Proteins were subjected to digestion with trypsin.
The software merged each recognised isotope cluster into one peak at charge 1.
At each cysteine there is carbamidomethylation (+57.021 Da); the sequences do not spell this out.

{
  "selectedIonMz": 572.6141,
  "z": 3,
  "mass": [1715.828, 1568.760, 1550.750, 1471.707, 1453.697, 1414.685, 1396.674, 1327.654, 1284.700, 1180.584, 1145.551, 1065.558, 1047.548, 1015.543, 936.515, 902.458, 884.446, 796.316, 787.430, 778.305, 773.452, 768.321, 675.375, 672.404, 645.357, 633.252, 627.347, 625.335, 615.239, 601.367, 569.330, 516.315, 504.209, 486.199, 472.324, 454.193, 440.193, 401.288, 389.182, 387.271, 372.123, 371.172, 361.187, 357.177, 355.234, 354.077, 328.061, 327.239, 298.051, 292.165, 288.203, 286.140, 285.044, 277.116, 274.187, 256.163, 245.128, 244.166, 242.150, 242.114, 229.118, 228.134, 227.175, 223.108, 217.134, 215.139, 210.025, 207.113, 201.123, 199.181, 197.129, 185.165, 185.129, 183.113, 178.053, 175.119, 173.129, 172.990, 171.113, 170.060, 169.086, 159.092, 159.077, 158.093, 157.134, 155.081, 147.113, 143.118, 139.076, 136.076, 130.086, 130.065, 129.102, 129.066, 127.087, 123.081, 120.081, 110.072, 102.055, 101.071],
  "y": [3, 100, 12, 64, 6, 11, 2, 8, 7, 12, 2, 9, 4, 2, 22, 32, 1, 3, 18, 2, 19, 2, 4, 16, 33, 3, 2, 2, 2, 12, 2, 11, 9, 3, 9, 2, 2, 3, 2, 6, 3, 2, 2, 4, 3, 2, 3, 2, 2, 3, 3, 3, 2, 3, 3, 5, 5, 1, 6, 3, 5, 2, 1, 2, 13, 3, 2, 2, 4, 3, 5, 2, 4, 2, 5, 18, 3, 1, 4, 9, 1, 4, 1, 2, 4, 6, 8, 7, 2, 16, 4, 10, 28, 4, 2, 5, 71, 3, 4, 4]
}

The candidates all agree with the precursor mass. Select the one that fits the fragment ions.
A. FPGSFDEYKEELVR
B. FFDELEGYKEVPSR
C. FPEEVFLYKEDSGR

Choose A, FPGSFDEYKEELVR.

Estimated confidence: 99%
Assigned peaks:
y(13): 1568.76
imm. F: 120.08
y(12): 1471.71
y(5): 645.36
y(7): 936.52
y(6): 773.45
y(1): 175.12
imm. Y: 136.08
a(2): 217.13
y(9): 1180.58
y(13)-H2O: 1550.75
y(4): 516.32
y(11): 1414.69
y(8): 1065.56
internal PGSFD: 504.21
y(10): 1327.65
y(12)-H2O: 1453.70
internal PG: 155.08
y(3): 387.27
b(2): 245.13
y(8)-H2O: 1047.55
imm. E: 102.06
internal PGS: 242.11
precursor: 1715.83
internal PGSFDE: 633.25
y(2): 274.19
internal YK: 292.17
b(4): 389.18
internal PG-CO: 127.09
b(4)-H2O: 371.17
y(11)-H2O: 1396.67
y(1)-NH3: 158.09
y(5)-H2O: 627.35
a(4): 361.19